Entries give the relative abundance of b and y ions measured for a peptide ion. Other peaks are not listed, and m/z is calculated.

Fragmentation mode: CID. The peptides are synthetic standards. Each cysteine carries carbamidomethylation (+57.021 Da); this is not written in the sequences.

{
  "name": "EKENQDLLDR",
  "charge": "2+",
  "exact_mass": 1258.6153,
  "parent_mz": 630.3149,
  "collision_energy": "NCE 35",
  "peakList": [[175.119, 1, "y1"], [258.145, 5, "b2"], [290.146, 27, "y2"], [315.148, 1, "b5 2+"], [380.203, 1, "y6 2+"], [387.187, 14, "b3"], [403.230, 44, "y3"], [485.746, 1, "b8 2+"], [501.230, 5, "b4"], [516.314, 88, "y4"], [543.259, 1, "b9 2+"], [565.794, 47, "y9 2+"], [631.341, 1, "y5"], [744.316, 26, "b6"], [759.400, 27, "y6"], [857.400, 7, "b7"], [873.442, 68, "y7"], [970.484, 7, "b8"], [1002.485, 100, "y8"], [1085.511, 32, "b9"], [1130.580, 1, "y9"]]
}

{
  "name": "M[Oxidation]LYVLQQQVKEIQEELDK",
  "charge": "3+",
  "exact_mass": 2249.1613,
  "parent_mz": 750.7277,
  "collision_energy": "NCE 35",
  "peakList": [[261.127, 7, "b2"], [262.140, 2, "y2"], [317.158, 1, "y5 2+"], [375.224, 1, "y3"], [381.187, 1, "y6 2+"], [424.190, 17, "b3"], [437.729, 1, "y7 2+"], [502.251, 1, "y8 2+"], [504.266, 1, "y4"], [523.258, 5, "b4"], [566.298, 6, "y9 2+"], [615.832, 2, "y10 2+"], [624.344, 1, "b10 2+"], [633.309, 2, "y5"], [636.343, 3, "b5"], [679.862, 3, "y11 2+"], [688.866, 6, "b11 2+"], [743.891, 2, "y12 2+"], [745.408, 1, "b12 2+"], [761.368, 4, "y6"], [764.401, 1, "b6"], [807.920, 15, "y13 2+"], [809.437, 5, "b13 2+"], [864.462, 45, "y14 2+"], [874.452, 3, "y7"], [892.460, 1, "b7"], [913.997, 60, "y15 2+"], [938.480, 1, "b15 2+"], [995.022, 1, "b16 2+"], [995.528, 100, "y16 2+"], [1003.494, 2, "y8"], [1020.518, 1, "b8"], [1052.070, 6, "y17 2+"], [1052.535, 6, "b17 2+"], [1119.587, 2, "b9"], [1131.589, 1, "y9"], [1230.658, 1, "y10"], [1247.682, 1, "b10"], [1358.716, 1, "y11"], [1376.724, 1, "b11"], [1486.775, 1, "y12"], [1489.808, 1, "b12"], [1614.833, 1, "y13"]]
}

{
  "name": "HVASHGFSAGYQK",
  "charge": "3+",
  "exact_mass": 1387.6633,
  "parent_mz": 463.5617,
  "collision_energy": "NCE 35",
  "peakList": [[138.089, 3, "y2 2+"], [147.113, 27, "y1"], [198.106, 4, "b4 2+"], [237.135, 32, "b2"], [248.132, 7, "y4 2+"], [266.635, 55, "b5 2+"], [275.171, 11, "y2"], [295.146, 84, "b6 2+"], [308.172, 25, "b3"], [327.166, 8, "y6 2+"], [368.680, 61, "b7 2+"], [395.204, 30, "b4"], [412.196, 35, "b8 2+"], [429.211, 32, "y8 2+"], [438.235, 43, "y3"], [447.714, 62, "b9 2+"], [476.225, 39, "b10 2+"], [495.256, 31, "y4"], [497.741, 20, "y9 2+"], [532.263, 18, "b5"], [541.257, 20, "y10 2+"], [557.757, 48, "b11 2+"], [566.293, 58, "y5"], [576.775, 100, "y11 2+"], [589.284, 23, "b6"], [621.786, 59, "b12 2+"], [626.309, 77, "y12 2+"], [653.325, 80, "y6"], [736.353, 4, "b7"], [800.394, 21, "y7"], [823.385, 2, "b8"], [857.415, 47, "y8"], [894.422, 2, "b9"], [951.443, 4, "b10"], [994.474, 1, "y9"], [1114.506, 4, "b11"]]
}

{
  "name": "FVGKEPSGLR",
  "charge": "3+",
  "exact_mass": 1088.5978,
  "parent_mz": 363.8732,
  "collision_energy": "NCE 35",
  "peakList": [[173.116, 1, "y3 2+"], [175.119, 1, "y1"], [216.632, 1, "y4 2+"], [216.634, 1, "b4 2+"], [247.144, 15, "b2"], [265.158, 1, "y5 2+"], [281.155, 1, "b5 2+"], [288.203, 1, "y2"], [304.166, 1, "b3"], [329.680, 1, "y6 2+"], [329.682, 1, "b6 2+"], [345.224, 1, "y3"], [373.198, 1, "b7 2+"], [393.727, 1, "y7 2+"], [401.708, 1, "b8 2+"], [422.238, 100, "y8 2+"], [432.257, 1, "y4"], [432.261, 1, "b4"], [458.250, 1, "b9 2+"], [471.772, 6, "y9 2+"], [529.309, 3, "y5"], [561.303, 1, "b5"], [658.352, 2, "y6"], [658.356, 2, "b6"], [745.388, 1, "b7"]]
}

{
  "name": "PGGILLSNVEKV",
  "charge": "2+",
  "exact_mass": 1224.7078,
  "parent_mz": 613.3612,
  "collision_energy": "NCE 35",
  "peakList": [[212.103, 17, "b3"], [246.181, 16, "y2"], [325.187, 49, "b4"], [338.187, 1, "y6 2+"], [375.224, 9, "y3"], [394.729, 1, "y7 2+"], [438.271, 51, "b5"], [451.271, 1, "y8 2+"], [474.292, 7, "y4"], [536.324, 1, "y10 2+"], [551.355, 61, "b6"], [554.822, 3, "b11 2+"], [588.335, 15, "y5"], [638.387, 9, "b7"], [675.367, 91, "y6"], [752.430, 8, "b8"], [788.451, 85, "y7"], [851.499, 22, "b9"], [901.535, 100, "y8"], [980.541, 59, "b10"], [1014.619, 5, "y9"], [1071.641, 17, "y10"], [1108.636, 6, "b11"], [1128.662, 17, "y11"]]
}

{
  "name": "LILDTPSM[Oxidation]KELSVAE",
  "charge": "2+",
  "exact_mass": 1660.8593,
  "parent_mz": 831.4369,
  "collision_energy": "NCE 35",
  "peakList": [[318.166, 6, "y3"], [340.259, 11, "b3"], [388.213, 1, "y7 2+"], [405.198, 12, "y4"], [455.286, 18, "b4"], [505.247, 1, "y9 2+"], [508.278, 7, "b9 2+"], [518.282, 13, "y5"], [553.774, 5, "y10 2+"], [556.334, 68, "b5"], [572.800, 9, "b10 2+"], [604.297, 6, "y11 2+"], [629.342, 21, "b11 2+"], [653.387, 4, "b6"], [661.811, 5, "y12 2+"], [672.858, 54, "b12 2+"], [718.353, 36, "y13 2+"], [722.392, 100, "b13 2+"], [740.419, 17, "b7"], [757.910, 98, "b14 2+"], [775.420, 14, "y7"], [887.454, 13, "b8"], [922.455, 3, "y8"], [1009.487, 5, "y9"], [1015.549, 6, "b9"], [1106.540, 85, "y10"], [1144.592, 29, "b10"], [1207.588, 25, "y11"], [1257.676, 61, "b11"], [1322.614, 15, "y12"], [1344.708, 33, "b12"], [1435.698, 6, "y13"], [1443.776, 28, "b13"], [1514.813, 2, "b14"]]
}

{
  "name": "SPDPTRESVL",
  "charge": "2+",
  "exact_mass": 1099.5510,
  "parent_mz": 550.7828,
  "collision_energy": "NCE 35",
  "peakList": [[185.092, 8, "b2"], [231.170, 6, "y2"], [300.119, 32, "b3"], [302.177, 1, "y5 2+"], [318.202, 1, "y3"], [327.664, 1, "b6 2+"], [392.185, 5, "b7 2+"], [397.172, 1, "b4"], [401.227, 7, "y7 2+"], [435.701, 21, "b8 2+"], [447.245, 2, "y4"], [458.740, 13, "y8 2+"], [485.235, 100, "b9 2+"], [498.219, 4, "b5"], [507.267, 20, "y9 2+"], [603.346, 3, "y5"], [654.321, 8, "b6"], [704.394, 3, "y6"], [783.363, 8, "b7"], [801.446, 57, "y7"], [870.395, 15, "b8"], [916.473, 18, "y8"], [969.464, 23, "b9"], [1013.526, 1, "y9"]]
}

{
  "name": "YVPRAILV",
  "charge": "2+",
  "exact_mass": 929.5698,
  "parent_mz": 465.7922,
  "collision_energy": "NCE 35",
  "peakList": [[231.170, 7, "y2"], [263.139, 39, "b2"], [286.200, 1, "y5 2+"], [294.169, 1, "b5 2+"], [334.726, 21, "y6 2+"], [344.254, 1, "y3"], [350.711, 1, "b6 2+"], [360.192, 1, "b3"], [384.261, 1, "y7 2+"], [407.253, 18, "b7 2+"], [415.292, 1, "y4"], [516.293, 1, "b4"], [571.393, 1, "y5"], [587.330, 1, "b5"], [668.445, 100, "y6"], [700.414, 11, "b6"], [767.514, 1, "y7"], [813.498, 11, "b7"]]
}

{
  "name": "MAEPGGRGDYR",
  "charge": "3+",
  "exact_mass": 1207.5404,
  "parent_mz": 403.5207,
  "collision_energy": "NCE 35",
  "peakList": [[175.119, 10, "y1"], [203.085, 15, "b2"], [227.108, 1, "y3 2+"], [332.127, 13, "b3"], [338.182, 30, "y2"], [350.166, 1, "b7 2+"], [362.180, 1, "y6 2+"], [378.677, 1, "b8 2+"], [390.691, 4, "y7 2+"], [429.180, 1, "b4"], [439.217, 46, "y8 2+"], [453.209, 1, "y3"], [486.202, 1, "b5"], [503.739, 48, "y9 2+"], [510.231, 1, "y4"], [517.722, 1, "b10 2+"], [539.257, 100, "y10 2+"], [543.223, 1, "b6"], [666.332, 1, "y5"], [723.353, 1, "y6"], [877.427, 1, "y8"]]
}

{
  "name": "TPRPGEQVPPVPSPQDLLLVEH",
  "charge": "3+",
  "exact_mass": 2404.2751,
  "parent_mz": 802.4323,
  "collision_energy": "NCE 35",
  "peakList": [[249.140, 1, "y4 2+"], [255.145, 1, "b5 2+"], [285.119, 1, "y2"], [319.666, 1, "b6 2+"], [355.209, 1, "b3"], [362.224, 1, "y6 2+"], [383.696, 1, "b7 2+"], [384.188, 1, "y3"], [433.230, 4, "b8 2+"], [452.262, 1, "b4"], [481.756, 4, "b9 2+"], [483.766, 1, "y8 2+"], [497.272, 1, "y4"], [509.283, 1, "b5"], [530.283, 6, "b10 2+"], [532.293, 7, "y9 2+"], [575.809, 1, "y10 2+"], [579.817, 52, "b11 2+"], [610.356, 1, "y5"], [624.335, 26, "y11 2+"], [628.343, 2, "b12 2+"], [638.326, 1, "b6"], [671.859, 4, "b13 2+"], [673.869, 1, "y12 2+"], [720.386, 3, "b14 2+"], [722.396, 1, "y13 2+"], [723.440, 3, "y6"], [766.384, 3, "b7"], [770.922, 100, "y14 2+"], [784.415, 8, "b15 2+"], [820.456, 1, "y15 2+"], [838.467, 1, "y7"], [841.928, 1, "b16 2+"], [865.453, 50, "b8"], [884.486, 1, "y16 2+"], [898.471, 1, "b17 2+"], [949.007, 1, "y17 2+"], [955.013, 2, "b18 2+"], [962.505, 1, "b9"], [966.525, 1, "y8"], [977.518, 1, "y18 2+"], [1011.555, 2, "b19 2+"], [1026.044, 1, "y19 2+"], [1059.558, 1, "b10"], [1063.578, 4, "y9"], [1104.095, 1, "y20 2+"], [1150.610, 1, "y10"], [1152.621, 1, "y21 2+"], [1158.627, 22, "b11"], [1247.663, 31, "y11"], [1255.679, 1, "b12"], [1342.711, 1, "b13"], [1346.731, 1, "y12"], [1439.764, 1, "b14"], [1443.784, 2, "y13"], [1540.837, 2, "y14"]]
}

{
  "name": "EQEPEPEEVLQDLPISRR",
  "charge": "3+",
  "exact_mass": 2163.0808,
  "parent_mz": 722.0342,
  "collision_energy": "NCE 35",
  "peakList": [[258.108, 1, "b2"], [266.172, 1, "y4 2+"], [314.698, 1, "y5 2+"], [331.220, 1, "y2"], [371.240, 1, "y6 2+"], [387.151, 1, "b3"], [418.252, 1, "y3"], [428.754, 1, "y7 2+"], [484.204, 1, "b4"], [492.783, 1, "y8 2+"], [531.336, 1, "y4"], [549.325, 3, "y9 2+"], [598.859, 2, "y10 2+"], [613.246, 1, "b5"], [628.389, 1, "y5"], [663.380, 2, "y11 2+"], [710.299, 8, "b6"], [727.902, 1, "y12 2+"], [741.473, 1, "y6"], [776.428, 51, "y13 2+"], [839.342, 1, "b7"], [840.949, 4, "y14 2+"], [856.500, 1, "y7"], [889.476, 100, "y15 2+"], [953.997, 13, "y16 2+"], [984.559, 1, "y8"], [995.492, 1, "b17 2+"], [1018.026, 1, "y17 2+"], [1067.453, 1, "b9"], [1097.643, 1, "y9"], [1196.711, 1, "y10"], [1325.754, 1, "y11"], [1423.622, 1, "b12"]]
}

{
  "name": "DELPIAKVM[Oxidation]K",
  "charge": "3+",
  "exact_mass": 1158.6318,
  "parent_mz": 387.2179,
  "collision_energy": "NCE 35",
  "peakList": [[147.113, 3, "y1"], [197.112, 1, "y3 2+"], [245.077, 24, "b2"], [261.159, 1, "y4 2+"], [294.148, 3, "y2"], [296.678, 1, "y5 2+"], [353.220, 2, "y6 2+"], [358.161, 6, "b3"], [393.217, 2, "y3"], [401.746, 60, "y7 2+"], [433.753, 1, "b8 2+"], [455.214, 1, "b4"], [458.288, 100, "y8 2+"], [507.270, 1, "b9 2+"], [521.312, 1, "y4"], [522.810, 4, "y9 2+"], [568.298, 1, "b5"], [592.349, 2, "y5"], [639.335, 1, "b6"], [705.433, 1, "y6"], [767.430, 1, "b7"], [802.486, 1, "y7"], [866.498, 1, "b8"], [915.570, 1, "y8"]]
}

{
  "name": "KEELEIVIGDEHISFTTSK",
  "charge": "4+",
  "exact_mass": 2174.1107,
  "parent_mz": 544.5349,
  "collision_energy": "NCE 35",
  "peakList": [[168.100, 1, "y3 2+"], [194.097, 1, "b3 2+"], [234.145, 1, "y2"], [258.145, 1, "b2"], [292.158, 1, "y5 2+"], [307.499, 1, "y8 3+"], [315.161, 1, "b5 2+"], [335.193, 1, "y3"], [350.514, 1, "y9 3+"], [371.703, 6, "b6 2+"], [387.187, 1, "b3"], [392.216, 1, "y7 2+"], [407.863, 4, "y11 3+"], [421.237, 30, "b7 2+"], [436.240, 1, "y4"], [445.558, 41, "y12 3+"], [460.745, 2, "y8 2+"], [464.905, 1, "b12 3+"], [477.779, 29, "b8 2+"], [478.581, 29, "y13 3+"], [500.271, 4, "b4"], [506.290, 4, "b9 2+"], [516.275, 16, "y14 3+"], [525.267, 6, "y9 2+"], [531.610, 3, "b14 3+"], [559.289, 1, "y15 3+"], [582.780, 11, "y10 2+"], [583.309, 11, "y5"], [611.291, 80, "y11 2+"], [614.316, 1, "b16 3+"], [628.324, 1, "b11 2+"], [629.314, 15, "b5"], [639.998, 1, "y17 3+"], [647.998, 1, "b17 3+"], [667.833, 100, "y12 2+"], [677.009, 1, "b18 3+"], [683.013, 1, "y18 3+"], [696.854, 2, "b12 2+"], [717.367, 29, "y13 2+"], [742.398, 34, "b6"], [753.396, 1, "b13 2+"], [773.909, 2, "y14 2+"], [783.425, 1, "y7"], [841.467, 29, "b7"], [870.446, 1, "b15 2+"], [920.484, 1, "y8"], [954.551, 1, "b8"], [959.494, 1, "y17 2+"], [1011.572, 1, "b9"], [1049.526, 1, "y9"], [1221.575, 1, "y11"], [1334.659, 1, "y12"]]
}